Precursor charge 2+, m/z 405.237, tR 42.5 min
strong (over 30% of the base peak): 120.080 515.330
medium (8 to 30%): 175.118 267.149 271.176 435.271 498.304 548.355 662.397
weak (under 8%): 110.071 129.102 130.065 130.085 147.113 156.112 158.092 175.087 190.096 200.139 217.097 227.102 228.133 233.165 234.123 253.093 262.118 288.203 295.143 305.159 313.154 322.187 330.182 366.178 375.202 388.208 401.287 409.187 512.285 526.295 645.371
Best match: ALHLAER (probable, 85%)
PTMs: none
Elemental formula: C35H60N12O10
Intensity explained: 12%
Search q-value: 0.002
Source protein: Putative uncharacterized protein YHR045W (YHR045W, P38775)
Residues: 526-532
Residues whose order the peaks leave open: A1-H3, A5-E6
Labelled peaks:
m/z 110.071: imm(H)
m/z 158.092: y1-NH3
m/z 175.118: y1
m/z 322.187: b3
m/z 375.202: y3
m/z 435.271: b4

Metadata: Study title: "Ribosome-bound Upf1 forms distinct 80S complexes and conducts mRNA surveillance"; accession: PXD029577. The biological material was derived from Saccharomyces cerevisiae. Sample details: method: Orbitrap Fusion Lumos, C-terminal FLAG tag dataset. Cleaved with trypsin.